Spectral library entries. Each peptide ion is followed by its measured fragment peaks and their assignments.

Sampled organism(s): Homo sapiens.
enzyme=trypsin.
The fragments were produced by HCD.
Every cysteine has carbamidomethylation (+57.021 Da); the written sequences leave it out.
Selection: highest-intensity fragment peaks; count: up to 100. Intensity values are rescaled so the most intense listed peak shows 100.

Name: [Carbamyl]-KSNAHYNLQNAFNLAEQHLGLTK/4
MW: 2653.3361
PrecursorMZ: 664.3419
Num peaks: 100
186.087 16 internal-NA
191.118 10
200.139 19 internal-NL-CO
201.123 17 y4-NH3^2
214.118 30
217.097 11
219.149 17
228.134 12 internal-NL
242.112 12 b2-NH3
242.150 11 internal-LQ
243.108 11 internal-QN
247.144 15
248.160 37 y2
262.118 38 internal-FN
315.166 14
333.155 23 internal-NAF
375.202 11 internal-FNL
418.265 49 y4
421.183 30 b7-NH3^2
429.697 32 b7^2
447.200 13 internal-NAFN
455.215 10
463.724 24
477.723 29 b8-NH3^2
486.242 21 b8^2
488.319 12
494.750 14
498.777 22 y9^2
531.352 39 y5
533.239 11
541.758 15 b9-NH3^2
550.268 16 b9^2
555.321 24 y10^2
556.298 14
564.252 11 b5-NH3
581.281 16 b5
590.260 16
598.777 15 b10-NH3^2
600.254 14
601.264 21
607.284 21 b10^2
612.341 35 y11^2
634.295 16 b11-NH3^2
642.806 20 b11^2
656.309 17
668.409 35 y6
677.358 11 y12-NH3^2
685.875 52 y12^2
720.403 11
721.393 27 y13^2
727.311 23 b6-NH3
733.368 12
735.332 11
744.346 11 b6
749.388 10
761.396 13 y20^3
764.467 12
765.474 19
769.899 17 y14-NH3^2
770.386 12
778.416 41 y14^2
796.471 31 y7
800.368 11
813.372 12
815.380 11
822.740 12
824.336 10
833.928 18 y15-NH3^2
834.425 24 y15-NH3^2 isotope
841.358 75 b7-NH3
842.348 39
848.425 16
850.437 10
858.392 21 b7
867.468 17
879.489 14
880.495 34
881.487 20
907.498 13 y8-H2O
908.480 10 y8-NH3
925.509 69 y8
927.503 13
928.447 17
935.457 16
954.441 48 b8-NH3
971.464 19 b8
978.528 13 y9-H2O
979.517 12 y9-NH3
996.546 100 y9
1006.529 13
1010.516 11
1011.531 20
1026.484 11
1082.508 36 b9-NH3
1108.567 10
1109.621 35 y10
1125.579 49
1126.579 53
1223.679 38 y11
1370.736 11 y12
Reliability: secure

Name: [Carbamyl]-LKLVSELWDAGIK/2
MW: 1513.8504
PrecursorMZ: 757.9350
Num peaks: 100
110.071 5
120.081 14
125.071 2
127.087 50
129.093 2
129.102 30 a1
130.086 3 y1-NH3
131.118 9
136.076 12
139.476 1
143.117 1 internal-GI-CO
144.113 2
147.113 13 y1
158.093 1
159.091 6 imm. W
169.097 2
171.113 2 internal-GI
172.108 2
175.119 6
185.165 11 internal-LV-CO
197.128 2
197.164 2
199.181 5
200.103 16
212.104 2
213.159 8 internal-LV
217.080 2 internal-SE
225.159 2
227.176 3
233.163 2
240.171 13
242.150 1 internal-AGI
242.186 15 y2-H2O
245.127 2
251.138 3
257.194 2 a2
258.146 2
260.196 2 y2
261.157 3
265.833 1
268.165 60 b2-NH3
270.180 3
272.172 2
283.178 2
285.192 100 b2
286.141 10
313.188 11
317.218 11 y3
330.165 3 internal-SEL
341.254 1 internal-KLV
355.269 5
367.232 3
369.251 2
374.208 1
381.248 28 b3-NH3
384.261 4
388.255 31 y4
398.275 48 b3
412.252 2
429.233 3 internal-LVSE
430.171 2 internal-WDAG
452.323 1
459.226 2
466.209 2
469.347 2 a4
480.318 2 b4-NH3
485.282 2
488.232 2
497.344 6 b4
503.282 20 y5
516.235 2
516.304 2
523.226 7
558.295 3
564.824 32
565.812 3
622.289 2
666.312 2
679.879 5
689.359 25 y6
736.424 6
737.056 1
802.445 20 y7
843.425 2
857.434 2
921.445 2
931.484 21 y8
971.477 5
1000.496 3
1018.519 85 y9
1031.580 8
1041.405 5
1091.587 2
1117.348 2
1117.588 61 y10
1119.571 6
1128.655 9
1129.597 6
1212.647 2
1230.670 85 y11
Reliability: secure